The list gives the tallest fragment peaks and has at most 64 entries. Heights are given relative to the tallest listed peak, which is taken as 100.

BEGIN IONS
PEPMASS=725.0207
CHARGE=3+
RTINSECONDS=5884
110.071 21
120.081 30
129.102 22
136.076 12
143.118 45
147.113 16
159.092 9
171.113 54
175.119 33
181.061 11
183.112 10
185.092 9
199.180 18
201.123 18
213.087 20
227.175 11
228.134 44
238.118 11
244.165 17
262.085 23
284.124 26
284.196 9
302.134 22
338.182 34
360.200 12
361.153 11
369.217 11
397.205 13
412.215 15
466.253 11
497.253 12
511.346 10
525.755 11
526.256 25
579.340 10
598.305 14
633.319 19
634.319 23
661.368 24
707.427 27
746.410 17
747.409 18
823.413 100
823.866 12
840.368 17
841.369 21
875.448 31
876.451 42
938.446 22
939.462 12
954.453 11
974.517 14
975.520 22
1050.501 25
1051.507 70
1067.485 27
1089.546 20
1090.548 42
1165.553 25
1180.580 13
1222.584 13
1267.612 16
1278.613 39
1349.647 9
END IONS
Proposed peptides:
1. ETALLSSGFSLEDPQTHANR (99%)
Elemental formula: C92H145N27O34; Theoretical neutral mass: 2172.0447 Da; Precursor error: -2.0 ppm; Backbone bonds with an ion: 10 of 19; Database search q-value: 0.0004; Cleavage: one end was not made by the enzyme
Peak identities: 110.07 -> imm H; 120.08 -> imm F; 175.12 -> y1; 213.09 -> b2-18; 284.12 -> b3-18; 302.13 -> b3; 360.20 -> y3; 397.21 -> b4-18; 412.22 -> y7^2; 497.25 -> y4; 598.31 -> y5; 823.41 -> y7; 938.45 -> y8; 1067.49 -> y9; 1180.58 -> y10; 1267.61 -> y11

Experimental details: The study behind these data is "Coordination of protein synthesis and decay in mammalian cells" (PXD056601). The sample analysed here came from Mus musculus. The enzyme used for digestion was trypsin. Spectra from Orbitrap Exploris 480, fragmentation method HCD.